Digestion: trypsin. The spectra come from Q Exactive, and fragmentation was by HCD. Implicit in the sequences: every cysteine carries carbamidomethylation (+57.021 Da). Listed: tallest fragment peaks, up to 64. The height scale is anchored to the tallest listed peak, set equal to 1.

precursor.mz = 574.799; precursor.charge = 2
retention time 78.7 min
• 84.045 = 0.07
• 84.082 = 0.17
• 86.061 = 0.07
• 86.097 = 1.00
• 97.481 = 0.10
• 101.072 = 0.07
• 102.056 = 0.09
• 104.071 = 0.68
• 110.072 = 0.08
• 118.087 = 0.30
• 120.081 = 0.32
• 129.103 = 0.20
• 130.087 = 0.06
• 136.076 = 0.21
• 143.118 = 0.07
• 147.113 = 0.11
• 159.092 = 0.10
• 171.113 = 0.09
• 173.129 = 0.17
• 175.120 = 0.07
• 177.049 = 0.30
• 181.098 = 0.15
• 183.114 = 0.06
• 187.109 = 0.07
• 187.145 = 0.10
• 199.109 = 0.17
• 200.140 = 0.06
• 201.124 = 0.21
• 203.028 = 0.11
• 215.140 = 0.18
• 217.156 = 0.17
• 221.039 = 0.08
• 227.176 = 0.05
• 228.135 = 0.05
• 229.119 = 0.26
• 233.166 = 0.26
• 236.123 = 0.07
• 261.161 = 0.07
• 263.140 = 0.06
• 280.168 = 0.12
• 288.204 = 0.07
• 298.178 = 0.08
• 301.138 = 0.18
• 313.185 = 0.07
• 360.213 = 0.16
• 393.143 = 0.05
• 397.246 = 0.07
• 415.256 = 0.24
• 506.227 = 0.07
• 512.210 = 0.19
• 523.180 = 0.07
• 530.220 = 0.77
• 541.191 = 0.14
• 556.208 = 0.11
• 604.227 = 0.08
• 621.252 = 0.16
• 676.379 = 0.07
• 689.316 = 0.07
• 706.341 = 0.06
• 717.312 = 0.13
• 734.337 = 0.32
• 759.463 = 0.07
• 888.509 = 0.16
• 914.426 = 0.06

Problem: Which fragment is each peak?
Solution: 118.09 y1, 217.16 y2, 415.26 y4, 229.12 b2, 621.25 b5, 734.34 b6, 397.25 y4-18, 604.23 b5-17, 717.31 b6-17, 914.43 b8-18, 201.12 a2, 706.34 a6, 280.17 int(PTV-18), 298.18 int(PTV), 393.14 int(YDN), 506.23 int(YDNI), 86.10 immonium L/I, 136.08 immonium Y

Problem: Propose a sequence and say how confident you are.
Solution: {"LDYDNIPTVV": "secure, 99%"}

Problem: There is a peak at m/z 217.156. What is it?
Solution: mz=217.156; ion=y2; description=the last 2 residues (VV), charge 1+

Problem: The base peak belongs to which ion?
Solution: The peak at m/z 86.097 is assigned to immonium L/I, which represents the immonium ion of leucine or isoleucine.

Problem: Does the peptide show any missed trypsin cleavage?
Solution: No site was missed.

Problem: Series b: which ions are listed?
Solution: b2, b5 and b6.